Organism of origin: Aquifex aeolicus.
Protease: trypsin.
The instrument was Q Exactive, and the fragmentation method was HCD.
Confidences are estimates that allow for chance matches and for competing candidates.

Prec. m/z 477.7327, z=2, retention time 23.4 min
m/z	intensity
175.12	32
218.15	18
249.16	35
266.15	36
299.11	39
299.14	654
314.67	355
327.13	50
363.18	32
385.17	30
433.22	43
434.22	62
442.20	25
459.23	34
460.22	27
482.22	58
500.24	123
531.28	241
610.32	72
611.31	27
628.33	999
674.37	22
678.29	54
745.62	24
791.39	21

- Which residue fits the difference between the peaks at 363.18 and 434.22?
  A difference of 71.04 is observed; it matches alanine (A), residue mass 71.04.

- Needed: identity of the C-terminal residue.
  Lysine, written K.

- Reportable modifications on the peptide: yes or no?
  No reportable modification.

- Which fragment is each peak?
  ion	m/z
y3 +SEK	363.18
y4 +A	434.22
y5 +P	531.28
y5 2+	266.15
y6 +P	628.33
y6 2+	314.67
y7 +Y	791.39
b2 +YY	327.13
y6-H2O	610.32
y6-NH3	611.31
a2	299.14
internal PASE	385.17
internal PPASE	482.22

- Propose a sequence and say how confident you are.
  YYPPASEK - 0.99

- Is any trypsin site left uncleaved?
  Missed sites: 0.

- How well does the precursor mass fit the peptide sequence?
  Calculated m/z: 477.7320; error: +1.5 ppm.

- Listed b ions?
  b2.

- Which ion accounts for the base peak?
  The ion observed at m/z 628.33 is y6. It represents the last 6 residues (PPASEK), charge 1+.